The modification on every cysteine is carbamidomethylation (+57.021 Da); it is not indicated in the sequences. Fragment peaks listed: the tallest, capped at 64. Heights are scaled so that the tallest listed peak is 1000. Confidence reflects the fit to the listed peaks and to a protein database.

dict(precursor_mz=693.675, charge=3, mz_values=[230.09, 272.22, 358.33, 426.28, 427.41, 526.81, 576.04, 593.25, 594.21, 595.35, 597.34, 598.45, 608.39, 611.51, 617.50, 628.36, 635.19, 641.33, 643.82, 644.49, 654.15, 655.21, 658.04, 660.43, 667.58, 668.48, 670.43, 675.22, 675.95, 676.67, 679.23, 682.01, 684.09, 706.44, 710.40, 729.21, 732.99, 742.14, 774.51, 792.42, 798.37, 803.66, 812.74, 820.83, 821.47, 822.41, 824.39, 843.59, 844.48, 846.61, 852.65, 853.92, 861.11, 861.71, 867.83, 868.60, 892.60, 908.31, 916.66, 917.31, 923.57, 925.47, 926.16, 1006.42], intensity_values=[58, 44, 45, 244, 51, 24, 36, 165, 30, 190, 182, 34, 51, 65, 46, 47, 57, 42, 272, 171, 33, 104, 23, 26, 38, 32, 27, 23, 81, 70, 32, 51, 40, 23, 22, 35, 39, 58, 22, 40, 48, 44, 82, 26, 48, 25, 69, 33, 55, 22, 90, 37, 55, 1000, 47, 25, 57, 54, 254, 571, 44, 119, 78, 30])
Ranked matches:
1) TQQPTEIKTEVNLGTS[Phospho]PR	good
2) TQQPTEIKTEVNLGT[Phospho]SPR	speculative
Modifications: phosphorylation on S16 | Matched intensity: 37% | Bonds covered: 9 of 17 | Measured neutral mass: 2078.003 Da | Order taken from the database: T1-Q2, P4-I7, K8-T9, G14-S16, P17-R18
Peak identities, taking the likeliest candidate:
b2 230.09
y2 272.22
y9²⁺ 526.81
y5 597.34
y5+i 598.45
b11²⁺ 628.36
y11²⁺ 641.33
y6 710.40
b7 798.37
y7 824.39
y15-H2O²⁺ 852.65
y15²⁺ 861.71
y16-H2O²⁺ 916.66
y8 923.57
y16²⁺ 925.47

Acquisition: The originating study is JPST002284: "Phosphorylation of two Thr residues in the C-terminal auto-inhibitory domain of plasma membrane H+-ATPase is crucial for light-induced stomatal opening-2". Origin (species): Arabidopsis thaliana. Experimental condition: material: guard cell protoplasts; extract: phosphopeptide enrichment (HAMMOC titania). Peptides were produced with trypsin as the protease. MS instrument: LTQ Orbitrap. Fragment m/z values are accurate only to about 0.5.